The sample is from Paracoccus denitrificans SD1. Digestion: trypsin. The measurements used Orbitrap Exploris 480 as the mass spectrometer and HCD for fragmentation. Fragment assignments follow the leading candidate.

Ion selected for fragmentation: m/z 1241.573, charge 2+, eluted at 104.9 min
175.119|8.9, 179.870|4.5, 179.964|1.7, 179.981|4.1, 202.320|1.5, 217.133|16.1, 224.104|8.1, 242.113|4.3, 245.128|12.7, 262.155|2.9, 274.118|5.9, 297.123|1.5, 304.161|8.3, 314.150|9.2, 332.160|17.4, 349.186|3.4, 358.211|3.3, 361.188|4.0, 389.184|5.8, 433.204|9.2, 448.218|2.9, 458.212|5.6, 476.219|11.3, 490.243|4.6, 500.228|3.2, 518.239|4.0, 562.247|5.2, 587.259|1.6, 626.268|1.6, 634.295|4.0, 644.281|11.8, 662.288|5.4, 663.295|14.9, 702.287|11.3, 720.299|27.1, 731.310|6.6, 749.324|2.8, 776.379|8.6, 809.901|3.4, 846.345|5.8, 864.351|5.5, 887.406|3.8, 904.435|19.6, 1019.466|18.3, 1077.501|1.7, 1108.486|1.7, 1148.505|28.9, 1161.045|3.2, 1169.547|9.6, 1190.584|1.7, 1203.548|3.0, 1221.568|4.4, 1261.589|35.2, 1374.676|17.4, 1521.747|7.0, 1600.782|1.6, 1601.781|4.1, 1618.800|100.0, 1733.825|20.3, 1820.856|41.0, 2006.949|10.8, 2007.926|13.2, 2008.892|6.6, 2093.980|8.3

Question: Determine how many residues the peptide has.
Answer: It contains 21 residues.

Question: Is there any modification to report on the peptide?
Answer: No.

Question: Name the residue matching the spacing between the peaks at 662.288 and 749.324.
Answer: The gap equals 87.036 and corresponds to serine (S), which has a residue mass of 87.032.

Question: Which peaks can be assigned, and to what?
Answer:
m/z 175.119: y(1)
m/z 304.161: y(2)
m/z 433.204: y(3)
m/z 562.247: y(4)
m/z 663.295: y(5)
m/z 776.379: y(6)
m/z 904.435: y(7)
m/z 1019.466: y(8)
m/z 1148.505: y(9)
m/z 1261.589: y(10)
m/z 1374.676: y(11)
m/z 1521.747: y(12)
m/z 1618.800: y(13)
m/z 809.901: y(13)^2+
m/z 1733.825: y(14)
m/z 1820.856: y(15)
m/z 2006.949: y(16)
m/z 2093.980: y(17)
m/z 1169.547: y(19)^2+
m/z 242.113: b(3)
m/z 389.184: b(4)
m/z 476.219: b(5)
m/z 662.288: b(6)
m/z 749.324: b(7)
m/z 864.351: b(8)
m/z 1108.486: b(10)
m/z 1221.568: b(11)
m/z 887.406: y(7)-NH3
m/z 1600.782: y(13)-H2O
m/z 1601.781: y(13)-NH3
m/z 1161.045: y(19)-NH3^2+
m/z 224.104: b(3)-H2O
m/z 644.281: b(6)-H2O
m/z 731.310: b(7)-H2O
m/z 846.345: b(8)-H2O
m/z 1203.548: b(11)-H2O
m/z 361.188: a(4)
m/z 448.218: a(5)
m/z 634.295: a(6)
m/z 217.133: int PF-CO
m/z 245.128: int PF
m/z 274.118: int SW
m/z 314.150: int SPF-H2O
m/z 332.160: int SPF
m/z 358.211: int PFL
m/z 518.239: int PFSW
m/z 720.299: int PFSWSD

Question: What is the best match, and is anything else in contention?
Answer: GSPFSWSDPFLLEDQLTEEER (confident)

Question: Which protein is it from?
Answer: glutaryl-CoA dehydrogenase (ETF) (Pden_4412, A1BAD2), residues 12 to 32.

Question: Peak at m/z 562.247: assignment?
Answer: The peak at m/z 562.247 is assigned to y(4), which represents the last 4 residues (EEER), charge 1+.